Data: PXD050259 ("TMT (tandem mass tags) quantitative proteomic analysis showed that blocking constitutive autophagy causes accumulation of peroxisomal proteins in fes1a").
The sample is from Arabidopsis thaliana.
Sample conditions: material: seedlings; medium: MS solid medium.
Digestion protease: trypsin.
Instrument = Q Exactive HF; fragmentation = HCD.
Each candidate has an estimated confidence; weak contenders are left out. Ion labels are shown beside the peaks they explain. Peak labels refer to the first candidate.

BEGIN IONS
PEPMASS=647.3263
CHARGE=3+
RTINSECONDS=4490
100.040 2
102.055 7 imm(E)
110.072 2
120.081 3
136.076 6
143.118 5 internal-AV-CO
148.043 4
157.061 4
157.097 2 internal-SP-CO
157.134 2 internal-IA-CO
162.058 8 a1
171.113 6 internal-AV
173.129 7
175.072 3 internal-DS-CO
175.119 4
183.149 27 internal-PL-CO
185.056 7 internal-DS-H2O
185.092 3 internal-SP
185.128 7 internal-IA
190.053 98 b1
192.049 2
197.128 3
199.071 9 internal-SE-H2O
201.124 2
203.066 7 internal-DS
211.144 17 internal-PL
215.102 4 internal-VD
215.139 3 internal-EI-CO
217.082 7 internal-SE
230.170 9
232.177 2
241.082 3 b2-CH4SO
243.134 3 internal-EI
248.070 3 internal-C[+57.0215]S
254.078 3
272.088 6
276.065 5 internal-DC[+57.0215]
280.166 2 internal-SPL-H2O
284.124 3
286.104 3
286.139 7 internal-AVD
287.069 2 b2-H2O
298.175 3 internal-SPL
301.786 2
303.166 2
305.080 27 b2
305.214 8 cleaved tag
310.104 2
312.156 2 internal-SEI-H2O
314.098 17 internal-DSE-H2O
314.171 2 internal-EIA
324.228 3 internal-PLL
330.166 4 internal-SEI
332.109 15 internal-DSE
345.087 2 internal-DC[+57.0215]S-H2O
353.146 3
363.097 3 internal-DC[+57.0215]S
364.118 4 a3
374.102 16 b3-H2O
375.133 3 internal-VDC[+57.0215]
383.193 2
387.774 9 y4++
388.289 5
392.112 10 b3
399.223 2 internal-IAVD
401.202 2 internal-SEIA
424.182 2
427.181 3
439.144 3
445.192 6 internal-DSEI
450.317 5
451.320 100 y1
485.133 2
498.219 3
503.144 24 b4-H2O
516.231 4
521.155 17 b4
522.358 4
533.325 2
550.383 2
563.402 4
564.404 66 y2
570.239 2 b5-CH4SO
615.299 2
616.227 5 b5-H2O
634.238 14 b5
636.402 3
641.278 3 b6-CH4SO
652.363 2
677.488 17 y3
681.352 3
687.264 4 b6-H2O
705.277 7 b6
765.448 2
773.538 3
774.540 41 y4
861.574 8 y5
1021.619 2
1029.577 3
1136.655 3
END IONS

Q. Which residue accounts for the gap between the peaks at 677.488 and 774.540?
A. Gap 97.052: proline (P), residue mass 97.053.

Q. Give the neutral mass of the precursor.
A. Subtract 1.00728 from the m/z and multiply the result by 3: 1938.957 Da.

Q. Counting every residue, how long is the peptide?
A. Residues: 14.

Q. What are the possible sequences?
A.
#1 [+42.0106]-M[+15.9949]DSEIAVDC[+57.0215]SPLLK[+304.2071] [0.99]

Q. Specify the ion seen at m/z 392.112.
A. Peak at m/z 392.112, assigned b3: the first 3 residues (MDS), charge 1+.

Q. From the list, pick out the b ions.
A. b1, b2, b3, b4, b5 and b6.

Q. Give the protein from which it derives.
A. Probable carboxylesterase 12 (CXE12, Q9SMN0), residues 1 to 14 (not unique: other genes encoding it, 2).